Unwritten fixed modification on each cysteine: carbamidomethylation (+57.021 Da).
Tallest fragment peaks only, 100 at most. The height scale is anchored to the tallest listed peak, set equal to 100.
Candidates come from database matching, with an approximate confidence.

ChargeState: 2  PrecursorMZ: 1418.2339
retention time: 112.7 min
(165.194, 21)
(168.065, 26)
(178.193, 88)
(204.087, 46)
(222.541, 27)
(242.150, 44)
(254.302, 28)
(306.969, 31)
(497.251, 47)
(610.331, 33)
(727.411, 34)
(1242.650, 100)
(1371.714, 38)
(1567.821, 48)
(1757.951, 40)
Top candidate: IQWSIVPEVSEPVEPPKEDLTVSEK, 0.60
Labelled peaks: b2 (242.150), b4-18 (497.251), b5-18 (610.331), b6 (727.411), y11 (1242.650), y12 (1371.714), y14 (1567.821)

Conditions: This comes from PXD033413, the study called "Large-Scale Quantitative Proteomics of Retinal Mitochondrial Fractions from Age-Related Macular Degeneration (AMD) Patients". The analysed material came from Homo sapiens. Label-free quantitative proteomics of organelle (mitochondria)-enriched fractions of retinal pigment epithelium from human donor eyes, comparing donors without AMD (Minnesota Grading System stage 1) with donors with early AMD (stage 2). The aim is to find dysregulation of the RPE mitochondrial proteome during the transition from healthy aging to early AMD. Conditions of this sample: material: retinal pigment epithelium, organelle-enriched fraction; clinical group: early AMD (Minnesota Grading System stage 2). Protein digestion was performed with trypsin. MS instrument: Orbitrap Fusion Lumos.